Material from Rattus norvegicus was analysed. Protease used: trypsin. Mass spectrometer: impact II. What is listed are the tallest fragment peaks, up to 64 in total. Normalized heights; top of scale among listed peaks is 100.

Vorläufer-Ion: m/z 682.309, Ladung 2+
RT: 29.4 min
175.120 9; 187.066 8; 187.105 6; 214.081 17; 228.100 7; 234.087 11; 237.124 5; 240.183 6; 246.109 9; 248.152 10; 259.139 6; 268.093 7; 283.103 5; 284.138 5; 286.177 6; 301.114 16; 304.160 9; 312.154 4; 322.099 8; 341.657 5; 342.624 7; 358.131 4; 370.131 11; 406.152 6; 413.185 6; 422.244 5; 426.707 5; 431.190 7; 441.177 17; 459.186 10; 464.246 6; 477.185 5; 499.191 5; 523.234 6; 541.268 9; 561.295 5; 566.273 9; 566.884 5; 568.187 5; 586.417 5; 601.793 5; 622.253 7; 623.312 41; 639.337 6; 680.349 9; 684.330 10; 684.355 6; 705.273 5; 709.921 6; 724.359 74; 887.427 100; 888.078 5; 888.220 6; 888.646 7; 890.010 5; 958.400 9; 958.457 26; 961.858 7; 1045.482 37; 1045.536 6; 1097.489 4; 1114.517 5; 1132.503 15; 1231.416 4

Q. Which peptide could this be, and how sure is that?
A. SGSSSAYTGYVER 0.99

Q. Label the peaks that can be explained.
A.
y7: 887.427
y6: 724.359
y5: 623.312
y9: 1045.482
y8: 958.457
b3-18: 214.081
b4-18: 301.114
y10: 1132.503
b6-18: 459.186
y2: 304.160
y1: 175.120
SSA internal: 246.109
b7-18: 622.253
b5: 406.152
y10-18: 1114.517
b6: 477.185

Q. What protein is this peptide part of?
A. Microsomal triglyceride transfer protein large subunit (Mttp, D4A1W8), residues 611 to 623.